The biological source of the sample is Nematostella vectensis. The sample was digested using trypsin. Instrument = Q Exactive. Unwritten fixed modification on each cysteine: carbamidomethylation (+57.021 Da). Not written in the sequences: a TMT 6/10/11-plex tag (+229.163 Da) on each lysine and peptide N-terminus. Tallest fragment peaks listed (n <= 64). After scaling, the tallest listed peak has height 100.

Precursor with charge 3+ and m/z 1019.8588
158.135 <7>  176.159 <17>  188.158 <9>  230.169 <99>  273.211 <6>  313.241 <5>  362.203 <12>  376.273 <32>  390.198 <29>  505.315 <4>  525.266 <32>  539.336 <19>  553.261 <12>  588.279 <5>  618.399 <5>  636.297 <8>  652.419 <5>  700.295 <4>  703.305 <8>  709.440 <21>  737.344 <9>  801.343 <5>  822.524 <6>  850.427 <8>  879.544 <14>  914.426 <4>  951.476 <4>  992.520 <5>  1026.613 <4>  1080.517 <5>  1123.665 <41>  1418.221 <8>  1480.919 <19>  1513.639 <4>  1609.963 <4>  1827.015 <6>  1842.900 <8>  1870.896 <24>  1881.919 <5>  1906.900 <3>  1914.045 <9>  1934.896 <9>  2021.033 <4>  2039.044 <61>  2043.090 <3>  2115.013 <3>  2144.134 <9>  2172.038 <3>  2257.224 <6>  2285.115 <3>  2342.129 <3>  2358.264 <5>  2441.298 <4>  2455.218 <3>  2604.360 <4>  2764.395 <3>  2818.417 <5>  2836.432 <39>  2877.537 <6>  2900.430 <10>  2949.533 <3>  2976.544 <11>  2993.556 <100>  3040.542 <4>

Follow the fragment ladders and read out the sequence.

A neutral mass of 3056.555 Da follows from the precursor at m/z 1019.8588 with charge 3+.

From a start of water plus a proton (19.018), the y ions read from the C-terminal end:
y1 376.273: +357.255 = K(+229.16)
y2 539.336: +163.063 = Y
y3 652.419: +113.083 = L/I
y4 709.440: +57.021 = G
y5 822.524: +113.084 = L/I
y6 879.544: +57.020 = G
y7 1026.613: +147.069 = F
y8 1123.665: +97.052 = P
y9 1480.919: +357.254 = K(+229.16)
y10 1609.963: +129.044 = E
y12 1827.015: +217.052 = a gap, perhaps C(+57.02) + G
y13 1914.045: +87.030 = S
y14 2043.090: +129.045 = E
y15 2144.134: +101.044 = T
y16 2257.224: +113.090 = L/I
y17 2358.264: +101.040 = T
Last y -> MH+ (whole peptide): 699.30 = a gap, not read here

From a start of one proton (1.007), the b ions read from the N-terminal end:
b1 390.198: +389.191 = C(+57.02) with the terminal +229.16
b2 553.261: +163.063 = Y
b3 700.295: +147.034 = M(+15.99)
b4 801.343: +101.048 = T
b5 914.426: +113.083 = L/I
b? 1934.896: +1020.470 = a gap, not read here

What the steps support is CYM(ox)TLTES{217.052}EKPFGLGLYK; they leave the rest open. Read L as L or I.

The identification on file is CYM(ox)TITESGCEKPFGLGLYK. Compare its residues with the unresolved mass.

217.052: GC(cam), 217.052 by calculation
Peptide mass: 3056.563 Da (calculated).

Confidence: 99%
Marked peaks:
m/z 376.273: y1
m/z 539.336: y2
m/z 652.419: y3
m/z 709.440: y4
m/z 822.524: y5
m/z 879.544: y6
m/z 1026.613: y7
m/z 1123.665: y8
m/z 1480.919: y9
m/z 1609.963: y10
m/z 1827.015: y12
m/z 1914.045: y13
m/z 2043.090: y14
m/z 2144.134: y15
m/z 2257.224: y16
m/z 2358.264: y17
m/z 390.198: b1
m/z 553.261: b2
m/z 700.295: b3
m/z 801.343: b4
m/z 914.426: b5
m/z 1934.896: b12
m/z 2441.298: y18-CH4SO
m/z 2604.360: y19-CH4SO
m/z 636.297: b3-CH4SO
m/z 737.344: b4-CH4SO
m/z 850.427: b5-CH4SO
m/z 951.476: b6-CH4SO
m/z 1080.517: b7-CH4SO
m/z 1513.639: b11-CH4SO
m/z 1870.896: b12-CH4SO
m/z 2115.013: b14-CH4SO
m/z 2172.038: b15-CH4SO
m/z 2285.115: b16-CH4SO
m/z 2342.129: b17-CH4SO
m/z 2455.218: b18-CH4SO
m/z 362.203: a1
m/z 525.266: a2
m/z 1906.900: a12
m/z 230.169: whole tag